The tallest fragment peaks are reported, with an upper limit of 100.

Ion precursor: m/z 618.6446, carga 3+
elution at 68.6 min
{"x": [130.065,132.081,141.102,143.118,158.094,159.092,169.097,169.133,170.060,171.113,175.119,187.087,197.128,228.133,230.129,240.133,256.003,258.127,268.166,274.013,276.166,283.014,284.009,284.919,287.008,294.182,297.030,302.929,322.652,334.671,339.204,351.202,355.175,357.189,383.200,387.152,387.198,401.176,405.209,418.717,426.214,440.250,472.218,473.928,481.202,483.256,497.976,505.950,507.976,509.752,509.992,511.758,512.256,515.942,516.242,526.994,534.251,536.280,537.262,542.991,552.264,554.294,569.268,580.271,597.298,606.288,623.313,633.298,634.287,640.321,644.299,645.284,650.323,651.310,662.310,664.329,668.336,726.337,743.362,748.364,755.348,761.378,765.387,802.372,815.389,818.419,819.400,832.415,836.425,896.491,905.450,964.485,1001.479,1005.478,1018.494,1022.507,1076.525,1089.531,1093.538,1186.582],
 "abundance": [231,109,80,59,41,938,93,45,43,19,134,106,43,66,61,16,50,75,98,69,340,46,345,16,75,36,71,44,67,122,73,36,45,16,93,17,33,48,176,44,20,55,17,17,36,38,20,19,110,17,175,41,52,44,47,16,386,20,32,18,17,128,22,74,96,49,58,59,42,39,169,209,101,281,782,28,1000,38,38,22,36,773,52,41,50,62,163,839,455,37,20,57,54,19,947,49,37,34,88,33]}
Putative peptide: APVATNNPAWAVQEETR, 0.90; PAVATNNPAWAVQEETR, 0.10
Two adjacent residues could be the other way round.
Mods: none | Molecular formula: C80H124N24O27 | Theoretical neutral mass: 1852.9068 Da | Share of listed intensity explained: 76% | Protein: Sialic acid-binding Ig-like lectin 7 (SIGLEC7, Q9Y286) | Taxon: Homo sapiens | Observed mass: 1852.912 Da
Ions assigned, assuming the first:
* 175.12 = y1
* 276.17 = y2
* 405.21 = y3
* 534.25 = y4
* 662.31 = y5
* 761.38 = y6
* 832.42 = y7
* 1018.49 = y8
* 509.75 = y8++
* 1089.53 = y9
* 1186.58 = y10
* 169.10 = b2
* 268.17 = b3
* 339.20 = b4
* 440.25 = b5
* 554.29 = b6
* 668.34 = b7
* 765.39 = b8
* 836.43 = b9
* 1022.51 = b10
* 1093.54 = b11
* 158.09 = y1-NH3
* 387.20 = y3-H2O
* 516.24 = y4-H2O
* 644.30 = y5-H2O
* 645.28 = y5-NH3
* 322.65 = y5-H2O++
* 743.36 = y6-H2O
* 815.39 = y7-NH3
* 536.28 = b6-H2O
* 537.26 = b6-NH3
* 650.32 = b7-H2O
* 651.31 = b7-NH3
* 748.36 = b8-NH3
* 818.42 = b9-H2O
* 819.40 = b9-NH3
* 1005.48 = b10-NH3
* 141.10 = a2
* 143.12 = internal VA-CO
* 169.13 = internal PV-CO
* 171.11 = internal VA
* 197.13 = internal PV
* 228.13 = internal VQ
* 355.18 = internal PAW
* 357.19 = internal WAV
* 387.15 = internal QEE
* 401.18 = internal ATNN
* 426.21 = internal PAWA
* 483.26 = internal PVATN
* 597.30 = internal PVATNN
* 159.09 = imm W

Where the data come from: The sample was taken from Homo sapiens. Peptides were generated by digestion with trypsin. Spectra were acquired by HCD fragmentation.